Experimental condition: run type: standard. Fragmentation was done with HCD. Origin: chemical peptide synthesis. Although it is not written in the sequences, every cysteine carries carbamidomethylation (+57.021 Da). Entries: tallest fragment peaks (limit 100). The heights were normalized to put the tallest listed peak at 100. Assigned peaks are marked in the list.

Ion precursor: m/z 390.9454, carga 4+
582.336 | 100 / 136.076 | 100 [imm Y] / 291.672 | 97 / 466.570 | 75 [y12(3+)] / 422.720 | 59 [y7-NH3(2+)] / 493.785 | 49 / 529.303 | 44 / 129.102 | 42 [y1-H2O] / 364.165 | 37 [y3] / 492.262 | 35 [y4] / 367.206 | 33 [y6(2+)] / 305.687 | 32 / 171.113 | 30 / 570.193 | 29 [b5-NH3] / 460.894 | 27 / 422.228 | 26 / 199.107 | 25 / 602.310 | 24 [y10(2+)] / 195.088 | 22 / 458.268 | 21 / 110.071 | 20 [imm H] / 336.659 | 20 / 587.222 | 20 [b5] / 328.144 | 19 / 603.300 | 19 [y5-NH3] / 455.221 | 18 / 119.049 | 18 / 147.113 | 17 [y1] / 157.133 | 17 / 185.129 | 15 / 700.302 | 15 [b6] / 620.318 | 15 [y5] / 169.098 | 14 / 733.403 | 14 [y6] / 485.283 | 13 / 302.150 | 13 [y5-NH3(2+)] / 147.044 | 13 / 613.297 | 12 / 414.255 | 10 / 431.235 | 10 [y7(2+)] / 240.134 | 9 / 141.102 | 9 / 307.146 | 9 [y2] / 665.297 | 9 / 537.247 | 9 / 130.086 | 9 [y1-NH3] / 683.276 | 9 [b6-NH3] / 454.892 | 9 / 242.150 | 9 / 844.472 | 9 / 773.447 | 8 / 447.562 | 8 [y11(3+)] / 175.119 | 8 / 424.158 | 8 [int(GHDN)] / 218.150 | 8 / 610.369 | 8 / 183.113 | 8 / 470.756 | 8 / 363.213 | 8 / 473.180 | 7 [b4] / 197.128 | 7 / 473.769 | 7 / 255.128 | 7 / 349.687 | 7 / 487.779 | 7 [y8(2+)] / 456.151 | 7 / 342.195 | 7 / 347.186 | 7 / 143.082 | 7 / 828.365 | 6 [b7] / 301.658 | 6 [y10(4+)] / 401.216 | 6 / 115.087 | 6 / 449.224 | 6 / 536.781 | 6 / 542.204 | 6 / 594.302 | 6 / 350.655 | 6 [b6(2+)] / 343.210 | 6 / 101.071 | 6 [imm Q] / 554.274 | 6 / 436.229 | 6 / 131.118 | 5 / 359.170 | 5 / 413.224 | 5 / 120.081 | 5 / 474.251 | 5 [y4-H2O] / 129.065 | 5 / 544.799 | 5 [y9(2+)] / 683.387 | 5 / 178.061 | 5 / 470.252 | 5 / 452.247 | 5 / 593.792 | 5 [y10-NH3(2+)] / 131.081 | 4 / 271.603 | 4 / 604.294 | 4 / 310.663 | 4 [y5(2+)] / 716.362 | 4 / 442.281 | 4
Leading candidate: YGHDNLQLQKGCK (confidence 0.99)
Calculated monoisotopic mass: 1559.7515 Da
Error: +0.7 ppm
Explained intensity: 42%
Observed mass: 1559.752 Da